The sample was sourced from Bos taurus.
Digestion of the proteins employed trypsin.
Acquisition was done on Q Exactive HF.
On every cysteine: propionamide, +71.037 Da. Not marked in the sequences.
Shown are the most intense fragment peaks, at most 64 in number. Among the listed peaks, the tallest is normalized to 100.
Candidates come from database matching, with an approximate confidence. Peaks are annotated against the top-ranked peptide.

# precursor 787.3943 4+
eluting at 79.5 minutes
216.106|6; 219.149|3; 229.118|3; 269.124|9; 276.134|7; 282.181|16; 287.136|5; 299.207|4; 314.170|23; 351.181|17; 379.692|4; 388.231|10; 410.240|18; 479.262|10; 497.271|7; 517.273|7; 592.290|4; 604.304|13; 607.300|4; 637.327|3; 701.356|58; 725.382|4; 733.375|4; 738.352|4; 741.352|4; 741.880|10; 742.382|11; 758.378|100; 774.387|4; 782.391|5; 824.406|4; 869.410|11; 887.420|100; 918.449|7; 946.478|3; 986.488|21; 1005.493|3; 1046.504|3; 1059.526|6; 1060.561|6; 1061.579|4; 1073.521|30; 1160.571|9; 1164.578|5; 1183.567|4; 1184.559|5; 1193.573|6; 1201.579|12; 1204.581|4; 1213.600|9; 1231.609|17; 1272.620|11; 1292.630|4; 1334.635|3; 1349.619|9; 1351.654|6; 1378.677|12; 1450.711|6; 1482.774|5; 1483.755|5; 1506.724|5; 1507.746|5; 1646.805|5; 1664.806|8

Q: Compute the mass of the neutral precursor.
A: In daltons, 3145.548, from (m/z − 1.00728) × 4.

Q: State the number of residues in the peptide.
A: Residue count: 29.

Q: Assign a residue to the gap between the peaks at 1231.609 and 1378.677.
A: A difference of 147.068 is observed; it matches phenylalanine (F), residue mass 147.068.

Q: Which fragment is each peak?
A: y3+ +NVR 388.231 | y4+ +E 517.273 | y5+ +S 604.304 | y6+ +P 701.356 | y6++ 351.181 | y7+ +G 758.378 | y7++ 379.692 | y8+ +E 887.420 | y9+ +V 986.488 | y10+ +S 1073.521 | y11+ +Q 1201.579 | y12+ +A 1272.620 | y14++ +PL 741.880 | b3+ +DVV 314.170 | b6+ +FNY 738.352 | b9+ +LHA 1059.526 | b10+ +T 1160.571 | b11+ +A 1231.609 | b12+ +F 1378.677 | b13+ +Q 1506.724 | b15+ +GT 1664.806 | y7-NH3+ 741.352 | y8-H2O+ 869.410 | y11-H2O+ 1183.567 | y11-NH3+ 1184.559 | y11-H2O++ 592.290 | y28-NH3++ 1507.746 | b11-H2O+ 1213.600 | b11-H2O++ 607.300 | b15-H2O+ 1646.805 | VE internal 229.118 | QGT-H2O internal 269.124 | FQ internal 276.134 | PLA internal 282.181 | QGT internal 287.136 | PLAQ internal 410.240 | PLAQS internal 497.271 | y14++ isotope 742.382

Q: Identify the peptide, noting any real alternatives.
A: DVVFNYLHATAFQGTPLAQSVEGPSENVR
Conf.: 0.99

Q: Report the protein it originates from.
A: Cytochrome b-c1 complex subunit 1, mitochondrial (UQCRC1, P31800), residues 181 to 209.